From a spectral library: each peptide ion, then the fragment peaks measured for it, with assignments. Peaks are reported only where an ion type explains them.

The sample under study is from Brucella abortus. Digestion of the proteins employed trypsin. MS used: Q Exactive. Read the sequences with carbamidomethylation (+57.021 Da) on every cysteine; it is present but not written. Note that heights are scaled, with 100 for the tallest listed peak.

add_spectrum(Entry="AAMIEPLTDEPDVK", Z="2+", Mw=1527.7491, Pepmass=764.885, mz=[217.137, 243.134, 245.132, 246.182, 274.123, 312.155, 359.211, 374.176, 387.207, 458.263, 507.262, 569.294, 587.301, 702.330, 803.376, 916.474, 1013.508, 1124.546, 1142.562], intensity=[20.7, 8.5, 4.4, 11.4, 36.3, 3.4, 8.5, 3.6, 8.5, 34.8, 8.7, 8.9, 11.5, 4.8, 10.6, 4.2, 100.0, 11.8, 25.0], ion=["int. MI-28", "int. IE", "int. MI", "y2", "b3", "int. PDV", "a4", "int. MIE", "b4", "y4", "y9^2", "y5-18", "y5", "y6", "y7", "y8", "y9", "y10-18", "y10"])
Estimated confidence: 99%

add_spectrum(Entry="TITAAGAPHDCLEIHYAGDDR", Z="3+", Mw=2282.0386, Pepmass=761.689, mz=[173.092, 175.120, 187.144, 215.140, 235.119, 290.147, 298.176, 533.228, 696.294, 800.844, 833.352, 849.371, 884.888, 913.395, 913.899, 946.442, 948.920, 1034.960, 1348.587, 1463.630], intensity=[5.4, 27.2, 100.0, 32.2, 7.8, 44.6, 6.3, 8.7, 26.5, 9.2, 17.6, 60.6, 8.0, 15.9, 22.0, 7.8, 18.8, 23.3, 17.2, 8.5], ion=["int. TA", "y1", "a2", "b2", "int. PH", "y2", "b3-18", "y5", "y6", "y13^2", "y7", "y14^2", "y15^2", "y16^2", "y16^2+i", "y8", "y17^2", "y19^2", "y11", "y12"])
Estimated confidence: 99%